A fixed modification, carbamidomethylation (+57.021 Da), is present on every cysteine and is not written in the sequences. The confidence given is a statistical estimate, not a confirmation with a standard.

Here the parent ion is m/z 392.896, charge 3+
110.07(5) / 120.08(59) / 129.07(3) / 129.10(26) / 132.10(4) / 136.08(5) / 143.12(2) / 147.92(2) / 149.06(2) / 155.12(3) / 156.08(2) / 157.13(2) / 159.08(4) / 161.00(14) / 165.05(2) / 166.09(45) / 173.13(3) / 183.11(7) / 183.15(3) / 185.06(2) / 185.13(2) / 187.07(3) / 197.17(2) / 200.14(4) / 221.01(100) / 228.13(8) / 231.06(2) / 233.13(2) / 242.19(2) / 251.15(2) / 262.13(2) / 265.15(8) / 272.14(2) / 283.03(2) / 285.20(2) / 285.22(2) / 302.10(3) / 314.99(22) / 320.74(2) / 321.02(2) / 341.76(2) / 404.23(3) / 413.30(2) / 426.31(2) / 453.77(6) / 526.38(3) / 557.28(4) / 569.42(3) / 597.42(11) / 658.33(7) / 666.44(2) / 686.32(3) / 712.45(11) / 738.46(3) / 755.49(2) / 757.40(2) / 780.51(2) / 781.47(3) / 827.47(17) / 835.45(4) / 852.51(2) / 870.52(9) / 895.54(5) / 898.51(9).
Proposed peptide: RKKLADDALF (confidence 99%)
Modified residues: none | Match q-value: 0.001 | Protein match: Ribosome production factor 2 homolog (Y54E10A.10, Q9N3F0) | Residues: 225-234 | Organism: Caenorhabditis elegans | Order not shown by the fragments: R1-K2
Ions assigned:
120.08 → imm F
166.09 → y1
285.20 → b2
302.10 → internal ADD
413.30 → b3
526.38 → b4
569.42 → a5
597.42 → b5
712.45 → b6
827.47 → b7
870.52 → a8
898.51 → b8

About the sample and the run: This sample is of Caenorhabditis elegans origin. Experimental condition: strain: syp-4::ha(ie29); gfp::cosa-1(meIs8); genotype: HA-tagged SYP-4, GFP-tagged COSA-1; material: meiotic nuclei from germline; time: young adult (48 hours after L1); medium: peptone-enriched nematode growth medium with E. coli OP50; treatment: bait: anti-HA antibody (SYP-4::HA); extract: anti-HA immunoprecipitation, in-gel digestion. Cleaved with chymotrypsin.